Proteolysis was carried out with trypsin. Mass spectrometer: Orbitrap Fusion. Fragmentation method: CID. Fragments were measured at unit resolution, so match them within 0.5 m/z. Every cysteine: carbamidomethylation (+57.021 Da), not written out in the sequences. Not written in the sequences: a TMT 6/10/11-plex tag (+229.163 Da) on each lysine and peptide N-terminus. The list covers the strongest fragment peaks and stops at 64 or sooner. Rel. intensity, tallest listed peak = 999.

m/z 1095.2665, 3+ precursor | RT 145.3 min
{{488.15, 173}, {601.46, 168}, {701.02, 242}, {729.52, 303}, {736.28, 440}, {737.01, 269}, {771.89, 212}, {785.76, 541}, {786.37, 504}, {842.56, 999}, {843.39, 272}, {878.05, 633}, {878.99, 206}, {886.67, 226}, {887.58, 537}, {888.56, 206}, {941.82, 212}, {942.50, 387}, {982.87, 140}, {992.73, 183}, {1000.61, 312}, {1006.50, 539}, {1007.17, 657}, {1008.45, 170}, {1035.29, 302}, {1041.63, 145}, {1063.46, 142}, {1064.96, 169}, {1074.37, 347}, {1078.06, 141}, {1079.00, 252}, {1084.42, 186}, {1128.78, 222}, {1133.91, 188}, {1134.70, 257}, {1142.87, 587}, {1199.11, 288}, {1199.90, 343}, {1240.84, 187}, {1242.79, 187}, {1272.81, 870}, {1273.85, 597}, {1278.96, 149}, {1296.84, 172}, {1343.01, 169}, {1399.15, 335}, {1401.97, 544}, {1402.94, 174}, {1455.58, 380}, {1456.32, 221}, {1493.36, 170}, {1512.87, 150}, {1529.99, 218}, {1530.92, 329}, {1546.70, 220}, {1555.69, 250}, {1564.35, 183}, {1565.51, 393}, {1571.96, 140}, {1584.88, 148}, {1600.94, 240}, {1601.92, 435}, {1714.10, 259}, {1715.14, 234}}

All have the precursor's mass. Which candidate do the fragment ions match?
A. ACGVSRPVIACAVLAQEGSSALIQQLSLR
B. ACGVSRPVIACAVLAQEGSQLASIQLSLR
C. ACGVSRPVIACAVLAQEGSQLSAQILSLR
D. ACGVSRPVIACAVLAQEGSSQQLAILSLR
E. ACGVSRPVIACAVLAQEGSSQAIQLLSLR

Option C.

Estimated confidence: high
Fragment assignments: 601.46 (y5), 729.52 (y6), 887.58 (y8), 1000.61 (y9), 1128.78 (y10), 1272.81 (y12), 1401.97 (y13), 1529.99 (y14), 1600.94 (y15), 1714.10 (y16), 1240.84 (b10), 701.02 (b11++), 842.56 (b14++), 878.05 (b15++), 1006.50 (b17++), 1035.29 (b18++), 1079.00 (b19++), 1142.87 (b20++), 1199.11 (b21++), 1242.79 (b22++), 1399.15 (b25++), 1455.58 (b26++), 1555.69 (b28++), 1512.87 (y14-NH3), 942.50 (y18++ or b16++), 888.56 (y8 isotope), 1273.85 (y12 isotope), 1402.94 (y13 isotope), 1715.14 (y16 isotope)